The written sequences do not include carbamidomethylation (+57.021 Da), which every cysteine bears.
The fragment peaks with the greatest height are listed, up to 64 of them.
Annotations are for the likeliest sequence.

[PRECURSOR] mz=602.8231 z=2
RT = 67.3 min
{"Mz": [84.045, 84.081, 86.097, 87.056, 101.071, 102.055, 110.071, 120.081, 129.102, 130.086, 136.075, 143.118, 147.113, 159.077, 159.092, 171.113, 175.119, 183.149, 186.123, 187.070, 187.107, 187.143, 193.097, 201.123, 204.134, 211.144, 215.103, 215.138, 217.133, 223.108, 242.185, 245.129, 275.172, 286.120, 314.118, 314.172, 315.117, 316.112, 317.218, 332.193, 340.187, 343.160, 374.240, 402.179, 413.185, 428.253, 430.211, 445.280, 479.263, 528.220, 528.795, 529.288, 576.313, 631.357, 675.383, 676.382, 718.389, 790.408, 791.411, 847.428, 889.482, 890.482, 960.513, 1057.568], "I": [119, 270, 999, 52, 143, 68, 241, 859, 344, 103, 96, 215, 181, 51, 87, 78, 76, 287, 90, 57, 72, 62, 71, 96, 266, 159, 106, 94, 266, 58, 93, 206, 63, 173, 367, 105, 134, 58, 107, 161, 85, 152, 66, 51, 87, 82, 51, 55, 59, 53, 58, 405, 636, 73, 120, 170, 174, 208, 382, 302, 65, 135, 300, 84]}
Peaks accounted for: immonium E-H2O = 84.045; immonium K-NH3 = 84.081; immonium L/I = 86.097; immonium Q = 101.071; immonium E = 102.055; immonium F = 120.081; y1-H2O = 129.102; y1-NH3 = 130.086; internal IG-CO = 143.118; y1 = 147.113; immonium W = 159.092; internal IG = 171.113; internal PL-CO = 183.149; y2-H2O = 186.123; y2-NH3 = 187.107; y2 = 204.134; internal PL = 211.144; a2 = 217.133; b2 = 245.129; y3 = 317.218; internal PLE = 340.187; internal SWQ = 402.179; y4-NH3 = 428.253; y4 = 445.280; y9++ = 529.288; y5 = 631.357; y6 = 718.389; y7 = 847.428; y8 = 960.513; y9 = 1057.568
Leading candidate: FPLESWQIGK
Assignment confidence: confident
Formula: C58H85N13O15 | Monoisotopic mass: 1203.6288 Da | Precursor mass error: +2.4 ppm | Intensity explained: 59% | From protein: D-dopachrome decarboxylase (DDT, P30046) | Position in protein: 101-110 | Organism: Homo sapiens | Specificity: one end was not made by the enzyme

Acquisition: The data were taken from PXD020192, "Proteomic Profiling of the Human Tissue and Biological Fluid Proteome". Sample organism: Homo sapiens. The protease used was trypsin. Spectra were recorded on Q Exactive HF using HCD fragmentation.